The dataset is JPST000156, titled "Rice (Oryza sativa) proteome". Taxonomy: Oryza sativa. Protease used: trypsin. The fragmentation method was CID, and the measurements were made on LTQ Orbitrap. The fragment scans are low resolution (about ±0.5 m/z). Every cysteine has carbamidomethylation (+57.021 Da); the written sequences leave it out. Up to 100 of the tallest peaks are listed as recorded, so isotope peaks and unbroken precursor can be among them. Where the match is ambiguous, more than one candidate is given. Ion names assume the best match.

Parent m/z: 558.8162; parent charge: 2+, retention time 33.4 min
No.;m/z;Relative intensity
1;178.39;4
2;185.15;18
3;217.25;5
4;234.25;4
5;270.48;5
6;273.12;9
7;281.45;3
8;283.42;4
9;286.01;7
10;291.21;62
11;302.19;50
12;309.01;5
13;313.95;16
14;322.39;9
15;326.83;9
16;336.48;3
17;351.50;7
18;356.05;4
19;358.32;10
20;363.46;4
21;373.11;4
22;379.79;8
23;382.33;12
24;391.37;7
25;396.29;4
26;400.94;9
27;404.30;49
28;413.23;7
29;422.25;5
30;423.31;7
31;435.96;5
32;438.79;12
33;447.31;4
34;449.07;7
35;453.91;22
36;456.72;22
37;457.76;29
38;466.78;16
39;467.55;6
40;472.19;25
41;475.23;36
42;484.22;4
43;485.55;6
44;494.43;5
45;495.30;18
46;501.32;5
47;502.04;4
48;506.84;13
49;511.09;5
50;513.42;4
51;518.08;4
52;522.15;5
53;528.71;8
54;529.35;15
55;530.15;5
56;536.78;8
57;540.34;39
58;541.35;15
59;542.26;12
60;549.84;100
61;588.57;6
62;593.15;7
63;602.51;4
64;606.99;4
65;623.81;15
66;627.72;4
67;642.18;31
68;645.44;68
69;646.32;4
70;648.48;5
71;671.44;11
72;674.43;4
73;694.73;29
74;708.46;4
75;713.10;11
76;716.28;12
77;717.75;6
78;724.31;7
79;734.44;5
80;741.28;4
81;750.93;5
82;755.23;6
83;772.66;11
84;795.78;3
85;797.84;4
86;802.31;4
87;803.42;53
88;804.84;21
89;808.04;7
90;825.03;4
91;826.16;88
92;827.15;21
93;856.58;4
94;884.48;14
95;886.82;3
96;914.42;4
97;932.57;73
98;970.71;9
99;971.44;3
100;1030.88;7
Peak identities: 185.15 is b2; 234.25 is y2; 273.12 is y3-H2O; 291.21 is y3; 373.11 is a4; 400.94 is b4; 404.30 is y4; 466.78 is y10++; 472.19 is b5; 475.23 is y5; 529.35 is b6; 530.15 is b6 iso1; 549.84 is p-H2O++; 642.18 is b7; 645.44 is y7; 646.32 is y7 iso1; 716.28 is y8; 803.42 is y9; 914.42 is y10-H2O; 932.57 is y10; 970.71 is b11
Best candidate: ALESAGLALGSK
Reliability: 99%
Modified residues: none
Molecular formula: C48H85N13O17
Calculated mass: 1115.6186 Da
Mass error: -0.7 ppm
Intensity explained: 43%
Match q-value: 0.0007
Measured neutral mass: 1115.618 Da